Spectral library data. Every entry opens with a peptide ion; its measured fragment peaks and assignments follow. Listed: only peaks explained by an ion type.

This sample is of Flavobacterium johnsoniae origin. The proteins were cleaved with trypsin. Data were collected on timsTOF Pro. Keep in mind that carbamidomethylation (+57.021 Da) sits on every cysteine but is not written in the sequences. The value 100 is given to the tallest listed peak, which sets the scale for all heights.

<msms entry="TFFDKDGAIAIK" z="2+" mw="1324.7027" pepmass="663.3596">
<peaks>
<ion mz="221.129" intensity="3" ann="a2"/>
<ion mz="260.196" intensity="2" ann="y2"/>
<ion mz="331.237" intensity="2" ann="y3"/>
<ion mz="408.254" intensity="2" ann="y8^2+"/>
<ion mz="465.771" intensity="1" ann="y9^2+"/>
<ion mz="572.377" intensity="3" ann="y6"/>
<ion mz="639.304" intensity="1" ann="b5"/>
<ion mz="654.354" intensity="2" ann="precursor-H2O^2+"/>
<ion mz="654.848" intensity="5" ann="precursor-NH3^2+"/>
<ion mz="687.401" intensity="10" ann="y7"/>
<ion mz="815.508" intensity="5" ann="y8"/>
<ion mz="882.409" intensity="3" ann="b8"/>
<ion mz="995.481" intensity="8" ann="b9"/>
<ion mz="1048.504" intensity="1" ann="b10-H2O"/>
<ion mz="1066.529" intensity="6" ann="b10"/>
<ion mz="1077.590" intensity="35" ann="y10"/>
<ion mz="1179.608" intensity="1" ann="b11"/>
<ion mz="1325.708" intensity="100" ann="precursor"/>
</peaks>
</msms>
How sure: 0.99